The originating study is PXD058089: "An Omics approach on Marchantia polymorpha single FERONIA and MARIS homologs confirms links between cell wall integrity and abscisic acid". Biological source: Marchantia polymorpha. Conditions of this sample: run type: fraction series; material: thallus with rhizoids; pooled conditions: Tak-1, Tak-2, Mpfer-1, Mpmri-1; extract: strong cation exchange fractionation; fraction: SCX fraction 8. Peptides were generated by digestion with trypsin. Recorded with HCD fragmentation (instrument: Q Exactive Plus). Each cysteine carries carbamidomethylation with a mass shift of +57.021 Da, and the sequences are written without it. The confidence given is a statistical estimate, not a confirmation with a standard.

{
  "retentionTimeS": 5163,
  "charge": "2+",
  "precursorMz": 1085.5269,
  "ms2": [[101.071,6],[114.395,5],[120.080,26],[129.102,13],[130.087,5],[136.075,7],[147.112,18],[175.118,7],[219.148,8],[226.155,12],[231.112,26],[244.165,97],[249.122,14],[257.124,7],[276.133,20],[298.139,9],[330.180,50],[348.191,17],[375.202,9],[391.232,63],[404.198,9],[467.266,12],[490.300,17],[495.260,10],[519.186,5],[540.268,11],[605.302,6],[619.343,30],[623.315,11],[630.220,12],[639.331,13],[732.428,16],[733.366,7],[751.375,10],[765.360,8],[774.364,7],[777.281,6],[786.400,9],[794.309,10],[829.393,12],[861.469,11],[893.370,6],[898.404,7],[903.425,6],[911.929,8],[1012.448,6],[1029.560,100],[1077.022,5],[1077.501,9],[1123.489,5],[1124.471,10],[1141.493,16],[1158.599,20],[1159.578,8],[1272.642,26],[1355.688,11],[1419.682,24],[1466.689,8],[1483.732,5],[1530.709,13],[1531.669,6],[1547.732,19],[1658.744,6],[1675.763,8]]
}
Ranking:
- FTVFQQM(+15.99)NEPAEIEVFPK, 0.99
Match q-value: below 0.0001
Source protein: Dirigent protein (Mp_3g24140, A0AAF6B485)
Protein positions: 36-53
Observed mass: 2169.039 Da
Annotation:
101.071: imm(Q)
120.080: imm(F)
129.102: y1-H2O
130.087: y1-NH3
147.112: y1
226.155: y2-H2O
231.112: b2-H2O
244.165: y2
249.122: b2
257.124: QQ internal
276.133: FQ internal
298.139: EPA internal
330.180: b3-H2O
348.191: b3
375.202: VFQ internal
391.232: y3
467.266: a4
490.300: y4
495.260: b4
519.186: QM(+15.99)NE internal
540.268: PAEIE internal
605.302: b5-H2O
619.343: y5
623.315: b5
639.331: PAEIEV internal
732.428: y6
733.366: b6-H2O
751.375: b6
765.360: y13-H2O^2+
774.364: y13^2+
829.393: y14-H2O^2+
861.469: y7
898.404: b7
903.425: y15-NH3^2+
911.929: y15^2+
1012.448: b8
1029.560: y9
1077.022: parent-NH3^2+
1077.501: b9-CH4SO
1123.489: b9-H2O
1124.471: b9-NH3
1141.493: b9
1158.599: y10
1272.642: y11
1355.688: y12-CH4SO
1419.682: y12
1483.732: y13-CH4SO
1530.709: y13-NH3
1547.732: y13